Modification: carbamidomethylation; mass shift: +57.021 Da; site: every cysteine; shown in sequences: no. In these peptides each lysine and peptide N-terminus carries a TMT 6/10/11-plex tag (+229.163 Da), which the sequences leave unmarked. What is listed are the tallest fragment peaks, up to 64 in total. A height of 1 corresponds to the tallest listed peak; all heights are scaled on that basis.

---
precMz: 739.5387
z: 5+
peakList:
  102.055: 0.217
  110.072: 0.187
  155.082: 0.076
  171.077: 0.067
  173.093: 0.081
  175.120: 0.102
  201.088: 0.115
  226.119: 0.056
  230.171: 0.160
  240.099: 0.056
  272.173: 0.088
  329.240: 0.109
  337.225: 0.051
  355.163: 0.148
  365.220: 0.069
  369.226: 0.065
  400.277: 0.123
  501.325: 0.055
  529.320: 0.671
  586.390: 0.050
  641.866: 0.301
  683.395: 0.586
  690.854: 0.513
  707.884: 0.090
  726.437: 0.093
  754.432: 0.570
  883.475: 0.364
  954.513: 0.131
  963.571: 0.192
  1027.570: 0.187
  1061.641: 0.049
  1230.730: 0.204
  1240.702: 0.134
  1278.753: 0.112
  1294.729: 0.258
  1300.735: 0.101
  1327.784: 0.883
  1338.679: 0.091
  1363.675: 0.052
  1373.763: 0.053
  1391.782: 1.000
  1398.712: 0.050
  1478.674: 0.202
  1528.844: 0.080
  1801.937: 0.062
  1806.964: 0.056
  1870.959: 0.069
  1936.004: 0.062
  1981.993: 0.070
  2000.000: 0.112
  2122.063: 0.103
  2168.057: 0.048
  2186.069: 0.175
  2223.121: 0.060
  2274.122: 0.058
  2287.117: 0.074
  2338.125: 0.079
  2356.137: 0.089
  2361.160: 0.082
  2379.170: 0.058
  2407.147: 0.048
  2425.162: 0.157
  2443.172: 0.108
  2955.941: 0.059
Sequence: VAEPGAEATS[+79.9663]STGEES[+79.9663]GSEHPPAVPM[+15.9949]HNKR (unlikely); VAEPGAEATSS[+79.9663]TGEES[+79.9663]GSEHPPAVPM[+15.9949]HNKR (unlikely); VAEPGAEAT[+79.9663]SSTGEES[+79.9663]GSEHPPAVPM[+15.9949]HNKR (unlikely)
The fragments leave the site open.
Peak identities, taking the likeliest candidate: 102.055 is immonium E, 110.072 is immonium H, 155.082 is int PG, 173.093 is int AT, 175.120 is y1, 201.088 is int AE, 226.119 is int PGA, 230.171 is whole tag, 329.240 is b1, 355.163 is int AEPG, 365.220 is int PPAV, 400.277 is b2, 501.325 is a3, 529.320 is b3, 683.395 is b5, 726.437 is a6, 754.432 is b6, 883.475 is b7, 954.513 is b8, 963.571 is y6-CH4SO, 1027.570 is y6, 1230.730 is y9-CH4SO, 1294.729 is y9, 1327.784 is y10-CH4SO, 1391.782 is y10, 1528.844 is y11, 1801.937 is y14, 1870.959 is y15-H3PO4, 2000.000 is y16-H3PO4, 2186.069 is y18-H3PO4, 2287.117 is y19-H3PO4

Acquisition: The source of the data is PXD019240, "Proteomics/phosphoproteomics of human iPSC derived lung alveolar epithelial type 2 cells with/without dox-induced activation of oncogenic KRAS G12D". The sample was sourced from Homo sapiens. Conditions of this sample: strain: iPSC line with NKX2-1 GFP and SFTPC tdTomato reporters; material: iPSC-derived alveolar epithelial type 2 cells; genotype: doxycycline-inducible KRAS G12D in AAVS1; extract: phosphopeptide enrichment; tmt mix: doxycycline vs vehicle. Enzymatic digestion was performed using trypsin. Which instrument? Q Exactive HF-X. The peak lists were processed by MaxQuant, which moves fragments of known charge to their 1+ m/z.